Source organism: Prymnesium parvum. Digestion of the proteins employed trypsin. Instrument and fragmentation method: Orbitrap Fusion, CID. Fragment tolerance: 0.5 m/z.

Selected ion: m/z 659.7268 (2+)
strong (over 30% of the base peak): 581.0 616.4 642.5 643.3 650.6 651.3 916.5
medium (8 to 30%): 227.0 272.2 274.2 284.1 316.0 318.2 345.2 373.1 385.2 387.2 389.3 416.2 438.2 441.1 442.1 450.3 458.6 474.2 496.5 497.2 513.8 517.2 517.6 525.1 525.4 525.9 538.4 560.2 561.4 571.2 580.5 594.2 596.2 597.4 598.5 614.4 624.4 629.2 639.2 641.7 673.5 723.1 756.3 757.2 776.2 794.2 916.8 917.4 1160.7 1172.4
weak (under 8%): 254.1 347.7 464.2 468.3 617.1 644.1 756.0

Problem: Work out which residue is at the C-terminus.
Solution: K = lysine.

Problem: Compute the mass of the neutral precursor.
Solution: The m/z less the proton mass (1.00728), all multiplied by 2, is 1317.439 Da.

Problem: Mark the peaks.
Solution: 274.2 -> b(3), 385.2 -> b(4)-H2O, 438.2 -> y(3), 525.4 -> y(4), 581.0 -> y(9)++, 596.2 -> y(5), 616.4 -> y(10)++, 650.6 -> parent-H2O++, 756.3 -> y(6), 776.2 -> b(7)-H2O, 794.2 -> b(7), 916.5 -> y(7), 1172.4 -> b(10)

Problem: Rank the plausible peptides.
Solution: SADEC[+57.0215]C[+57.0215]ASC[+57.0215]MK
Estimated probability: 99%

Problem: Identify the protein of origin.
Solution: PPIase cyclophilin-type domain-containing protein (AB1Y20_005125, A0AB34J4Z6), residues 110 to 120.